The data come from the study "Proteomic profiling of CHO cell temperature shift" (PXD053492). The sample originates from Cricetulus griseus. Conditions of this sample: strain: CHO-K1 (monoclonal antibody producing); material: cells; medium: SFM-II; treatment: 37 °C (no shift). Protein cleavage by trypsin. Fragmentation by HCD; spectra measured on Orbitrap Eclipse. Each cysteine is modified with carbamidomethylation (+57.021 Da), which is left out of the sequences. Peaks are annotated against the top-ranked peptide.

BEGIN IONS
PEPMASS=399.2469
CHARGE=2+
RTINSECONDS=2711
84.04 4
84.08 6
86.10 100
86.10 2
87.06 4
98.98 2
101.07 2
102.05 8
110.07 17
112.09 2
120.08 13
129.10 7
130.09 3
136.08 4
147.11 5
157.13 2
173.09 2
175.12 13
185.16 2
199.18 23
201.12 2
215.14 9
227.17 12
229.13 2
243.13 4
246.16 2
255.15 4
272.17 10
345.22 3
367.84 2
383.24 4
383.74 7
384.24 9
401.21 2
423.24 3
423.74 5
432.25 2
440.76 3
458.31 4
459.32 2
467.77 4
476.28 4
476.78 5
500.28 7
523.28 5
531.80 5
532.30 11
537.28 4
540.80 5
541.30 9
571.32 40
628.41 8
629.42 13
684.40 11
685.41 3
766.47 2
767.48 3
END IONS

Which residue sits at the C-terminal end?
R (arginine).

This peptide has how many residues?
7 residues long.

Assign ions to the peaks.
175.12 -> y1 +R | 272.17 -> y2 +P | 401.21 -> y3 +E | 500.28 -> y4 +V | 571.32 -> y5 +A | 684.40 -> y6 +L | 227.17 -> b2 +IL | 255.15 -> y2-NH3 | 199.18 -> a2 | 84.04 -> imm E-H2O | 86.10 -> imm L/I | 102.05 -> imm E | 112.09 -> imm R-NH3

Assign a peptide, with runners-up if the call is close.
  ILAVEPR, 99%

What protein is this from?
tRNA (guanine(26)-N(2))-dimethyltransferase (H671_3g9520, A0A061IFK6), residues 491 to 497 (shared; other genes: 1).

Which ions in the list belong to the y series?
y1, y2, y3, y4, y5 and y6.

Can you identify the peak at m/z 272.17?
The signal at m/z 272.17 is annotated y2: the last 2 residues (PR), charge 1+.

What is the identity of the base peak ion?
m/z 86.10 is imm L/I: the immonium ion of leucine or isoleucine.